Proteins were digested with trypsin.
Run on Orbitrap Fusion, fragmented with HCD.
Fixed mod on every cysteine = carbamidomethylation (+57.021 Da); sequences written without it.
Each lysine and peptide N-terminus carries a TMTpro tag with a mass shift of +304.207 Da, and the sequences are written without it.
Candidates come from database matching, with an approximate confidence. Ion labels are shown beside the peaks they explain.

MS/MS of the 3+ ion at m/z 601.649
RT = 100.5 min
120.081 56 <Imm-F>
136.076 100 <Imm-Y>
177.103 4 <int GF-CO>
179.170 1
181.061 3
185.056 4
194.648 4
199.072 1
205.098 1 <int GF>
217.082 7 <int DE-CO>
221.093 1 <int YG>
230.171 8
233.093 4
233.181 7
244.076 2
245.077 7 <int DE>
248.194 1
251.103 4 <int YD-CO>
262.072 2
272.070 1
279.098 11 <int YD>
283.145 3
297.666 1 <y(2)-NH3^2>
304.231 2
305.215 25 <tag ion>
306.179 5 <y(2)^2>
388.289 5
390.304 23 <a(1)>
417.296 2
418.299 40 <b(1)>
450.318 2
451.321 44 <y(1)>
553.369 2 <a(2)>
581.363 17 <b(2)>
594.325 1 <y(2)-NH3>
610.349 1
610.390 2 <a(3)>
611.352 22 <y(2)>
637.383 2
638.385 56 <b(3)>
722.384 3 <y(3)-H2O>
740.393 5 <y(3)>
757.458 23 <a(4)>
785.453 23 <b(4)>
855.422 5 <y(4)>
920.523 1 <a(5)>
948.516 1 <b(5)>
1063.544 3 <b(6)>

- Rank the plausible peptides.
  IYGFYDECK (prob. 0.99)

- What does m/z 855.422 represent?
  Peak at m/z 855.422, assigned y(4): the last 4 residues (DECK), charge 1+.

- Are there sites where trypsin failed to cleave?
  No, none.